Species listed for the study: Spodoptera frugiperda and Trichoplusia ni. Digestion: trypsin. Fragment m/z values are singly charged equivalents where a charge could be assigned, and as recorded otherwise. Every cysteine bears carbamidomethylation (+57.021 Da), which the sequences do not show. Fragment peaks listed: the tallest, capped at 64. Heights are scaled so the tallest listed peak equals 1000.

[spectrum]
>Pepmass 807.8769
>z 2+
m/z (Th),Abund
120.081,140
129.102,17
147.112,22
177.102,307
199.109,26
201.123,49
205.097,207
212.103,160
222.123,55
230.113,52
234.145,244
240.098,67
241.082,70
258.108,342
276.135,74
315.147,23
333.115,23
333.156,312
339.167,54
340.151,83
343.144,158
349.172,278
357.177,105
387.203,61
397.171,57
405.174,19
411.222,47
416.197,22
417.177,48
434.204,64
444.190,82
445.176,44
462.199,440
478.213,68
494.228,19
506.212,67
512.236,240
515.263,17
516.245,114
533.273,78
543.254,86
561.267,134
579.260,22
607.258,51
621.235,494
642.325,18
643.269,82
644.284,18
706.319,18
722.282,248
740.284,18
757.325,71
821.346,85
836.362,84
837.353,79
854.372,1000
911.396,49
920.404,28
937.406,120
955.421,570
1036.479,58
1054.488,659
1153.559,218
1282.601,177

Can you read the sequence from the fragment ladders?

The precursor at m/z 807.8769 with charge 2+ has a neutral mass of 1613.739 Da.

y ladder (C-terminus first), start = water + proton (19.018):
y1 147.112: +128.094 = K
y2 234.145: +87.033 = S
y3 349.172: +115.027 = possibly D
y4 512.236: +163.064 = Y
y6 757.325: +245.089 = a gap, perhaps M + N
y7 854.372: +97.047 = P
y8 955.421: +101.049 = T
y9 1054.488: +99.067 = V
y10 1153.559: +99.071 = V
y11 1282.601: +129.042 = E
Intact peptide (MH+) less the final y ion: 332.15 = a gap, left open

b series, read from the N-terminus, starting from a proton (1.007):
b2 205.097: +204.090 = a gap, perhaps F + G
b3 333.156: +128.059 = Q
b4 462.199: +129.043 = E
b5 561.267: +99.068 = V

Sequence with mass gaps: [gap 204.090]QEVVTP[gap 245.089]Y[gap 115.027]SK.

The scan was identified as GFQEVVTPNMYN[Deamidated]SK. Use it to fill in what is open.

204.090 Da is GF, whose residues add up to 204.090.
245.089 Da is NM, whose residues add up to 245.083.
115.027 Da is N[Deamidated], whose residues add up to 115.027.
Its calculated mass is 1613.740 Da, and the precursor gives 1613.739.

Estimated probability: 0.99
Assignments: {"120.081": "immonium F", "129.102": "y1-H2O", "147.112": "y1", "177.102": "a2", "199.109": "int. TP", "201.123": "int. VT", "205.097": "b2", "212.103": "int. PN", "230.113": "int. QE-CO", "234.145": "y2", "240.098": "int. QE-H2O", "258.108": "int. QE", "276.135": "int. FQ", "315.147": "b3-H2O", "333.156": "b3", "339.167": "int. QEV-H2O", "343.144": "int. PNM", "349.172": "y3", "357.177": "int. QEV", "405.174": "int. FQE", "434.204": "a4", "444.190": "b4-H2O", "445.176": "b4-NH3", "462.199": "b4", "478.213": "y8²⁺", "494.228": "y4-H2O", "512.236": "y4", "533.273": "a5", "543.254": "b5-H2O", "561.267": "b5", "621.235": "int. PNMYN[Deamidated]", "642.325": "b6-H2O", "757.325": "y6", "836.362": "y7-H2O", "837.353": "y7-NH3", "854.372": "y7", "937.406": "y8-H2O", "955.421": "y8", "1036.479": "y9-H2O", "1054.488": "y9", "1153.559": "y10", "1282.601": "y11"}